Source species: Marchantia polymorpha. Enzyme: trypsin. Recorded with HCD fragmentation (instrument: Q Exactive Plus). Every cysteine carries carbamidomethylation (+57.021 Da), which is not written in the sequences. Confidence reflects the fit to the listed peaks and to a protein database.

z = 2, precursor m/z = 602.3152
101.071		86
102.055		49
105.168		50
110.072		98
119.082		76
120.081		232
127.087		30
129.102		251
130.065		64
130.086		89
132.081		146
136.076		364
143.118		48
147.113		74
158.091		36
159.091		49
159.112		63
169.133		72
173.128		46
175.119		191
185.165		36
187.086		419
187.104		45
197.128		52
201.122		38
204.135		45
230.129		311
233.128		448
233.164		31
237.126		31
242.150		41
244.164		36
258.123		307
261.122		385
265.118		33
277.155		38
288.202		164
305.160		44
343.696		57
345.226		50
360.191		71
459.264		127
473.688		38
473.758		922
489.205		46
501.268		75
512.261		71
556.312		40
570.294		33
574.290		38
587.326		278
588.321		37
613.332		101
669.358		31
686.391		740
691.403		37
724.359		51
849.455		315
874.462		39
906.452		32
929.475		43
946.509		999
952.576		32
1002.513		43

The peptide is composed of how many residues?
A total of 10 residues.

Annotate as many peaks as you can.
| m/z | ion |
|---|---|
| 175.119 | y1 +R |
| 288.202 | y2 +L |
| 345.226 | y3 +G |
| 459.264 | y4 +N |
| 587.326 | y5 +Q |
| 686.391 | y6 +V |
| 343.696 | y6^2 |
| 849.455 | y7 +Y |
| 946.509 | y8 +P |
| 473.758 | y8^2 |
| 258.123 | b2 +AW |
| 158.091 | y1-NH3 |
| 570.294 | y5-NH3 |
| 929.475 | y8-NH3 |
| 230.129 | a2 |
| 233.128 | int. PY-CO |
| 261.122 | int. PY |
| 360.191 | int. PYV |
| 101.071 | Q immonium |
| 136.076 | Y immonium |
| 159.091 | W immonium |

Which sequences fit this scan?
AWPYVQNGLR (firm)

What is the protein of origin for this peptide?
Uncharacterized protein (AXG93_2294s1090, A0A176WFB3), residues 147 to 156.